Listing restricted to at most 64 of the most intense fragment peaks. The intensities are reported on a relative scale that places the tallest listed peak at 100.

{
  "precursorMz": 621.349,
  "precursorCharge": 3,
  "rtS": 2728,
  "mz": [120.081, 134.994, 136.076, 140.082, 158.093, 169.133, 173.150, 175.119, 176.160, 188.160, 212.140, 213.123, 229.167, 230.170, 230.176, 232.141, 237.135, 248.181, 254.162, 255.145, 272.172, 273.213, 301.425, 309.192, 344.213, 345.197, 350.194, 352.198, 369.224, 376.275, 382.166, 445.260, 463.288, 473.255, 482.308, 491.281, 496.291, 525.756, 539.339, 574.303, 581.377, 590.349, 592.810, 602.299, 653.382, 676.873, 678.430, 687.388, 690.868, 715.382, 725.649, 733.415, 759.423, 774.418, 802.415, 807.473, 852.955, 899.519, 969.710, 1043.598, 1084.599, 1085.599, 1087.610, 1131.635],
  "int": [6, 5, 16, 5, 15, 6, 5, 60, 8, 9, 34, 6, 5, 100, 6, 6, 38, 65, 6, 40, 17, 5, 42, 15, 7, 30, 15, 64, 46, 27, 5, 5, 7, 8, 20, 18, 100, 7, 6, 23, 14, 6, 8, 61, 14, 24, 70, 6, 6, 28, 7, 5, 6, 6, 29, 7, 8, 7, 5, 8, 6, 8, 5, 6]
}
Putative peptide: [+229.1629]-DQELSPREPVLPPR - confident, 99%
PTMs: a TMT 6/10/11-plex tag on the N-terminus
Molecular formula: C79[13C]4H137N22[15N]O25
Calculated monoisotopic mass: 1861.0261 Da
Neutral mass: 1861.025 Da
Stretches of unproven order: P6-R7
Interpreted peaks:
* 175.119 = y1 +R
* 272.172 = y2 +P
* 369.224 = y3 +P
* 482.308 = y4 +L
* 581.377 = y5 +V
* 678.430 = y6 +P
* 807.473 = y7 +E
* 759.423 = y13 2+
* 345.197 = b1 +[+229.1629]-D
* 473.255 = b2 +Q
* 602.299 = b3 +E
* 715.382 = b4 +L
* 802.415 = b5 +S
* 592.810 = b8 2+ +PRE
* 690.868 = b10 2+ +PV
* 158.093 = y1-NH3
* 254.162 = y2-H2O
* 255.145 = y2-NH3
* 352.198 = y3-NH3
* 1043.598 = y9-NH3
* 445.260 = a2
* 574.303 = a3
* 687.388 = a4
* 774.418 = a5
* 230.170 = whole tag

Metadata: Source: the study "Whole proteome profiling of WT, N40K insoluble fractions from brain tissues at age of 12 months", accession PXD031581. The sample material stems from Mus musculus. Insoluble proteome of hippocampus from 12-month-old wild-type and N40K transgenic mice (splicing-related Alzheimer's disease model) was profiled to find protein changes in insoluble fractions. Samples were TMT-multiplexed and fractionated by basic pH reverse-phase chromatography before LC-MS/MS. Sample conditions: run type: fraction series; material: hippocampus; time: 12 months of age; extract: RIPA-insoluble fraction (8 M urea, 2% SDS); tmt mix: wild type and N40K transgenic; fraction: 25. Cleavage enzyme: trypsin. Measured on Q Exactive HF (HCD).